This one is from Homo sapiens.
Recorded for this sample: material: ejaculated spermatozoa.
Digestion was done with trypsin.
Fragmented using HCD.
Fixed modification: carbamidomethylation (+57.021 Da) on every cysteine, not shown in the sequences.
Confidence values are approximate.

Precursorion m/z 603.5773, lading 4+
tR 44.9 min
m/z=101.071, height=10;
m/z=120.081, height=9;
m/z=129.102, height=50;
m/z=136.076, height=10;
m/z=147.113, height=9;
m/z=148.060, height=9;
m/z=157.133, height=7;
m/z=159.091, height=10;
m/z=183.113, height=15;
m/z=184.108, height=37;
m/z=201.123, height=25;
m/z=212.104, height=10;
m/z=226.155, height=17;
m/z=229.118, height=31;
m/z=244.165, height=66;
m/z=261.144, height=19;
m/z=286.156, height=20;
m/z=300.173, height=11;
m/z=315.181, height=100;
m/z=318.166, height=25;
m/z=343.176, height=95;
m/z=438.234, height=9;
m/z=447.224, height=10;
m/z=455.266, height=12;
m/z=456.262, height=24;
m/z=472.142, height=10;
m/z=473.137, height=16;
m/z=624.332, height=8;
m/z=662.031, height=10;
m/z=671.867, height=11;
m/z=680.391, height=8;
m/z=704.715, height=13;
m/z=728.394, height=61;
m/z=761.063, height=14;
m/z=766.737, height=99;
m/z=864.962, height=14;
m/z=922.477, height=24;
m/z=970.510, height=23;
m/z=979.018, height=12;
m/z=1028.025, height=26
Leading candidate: LDAQLRDKEFYRPIPNPNPK
How sure: 90%
Modified residues: none
Molecular formula: C109H171N31O31
Error: +1.8 ppm
Cleavages seen: 9 of 19
Source protein: Protein SPMIP9 (SPMIP9, Q96LM6)
Protein positions: 44-63
Species: Homo sapiens
Annotation: 101.071 is imm. Q; 120.081 is imm. F; 129.102 is y1-H2O; 136.076 is imm. Y; 147.113 is y1; 184.108 is int PN-CO; 201.123 is a2; 212.104 is int PN; 226.155 is y2-H2O; 229.118 is b2; 244.165 is y2; 438.234 is y4-NH3; 624.332 is y15 3+; 662.031 is y16 3+; 671.867 is y11 2+; 704.715 is y17 3+; 728.394 is y18 3+; 766.737 is y19 3+; 864.962 is b14-NH3 2+; 970.510 is b16-NH3 2+; 979.018 is b16 2+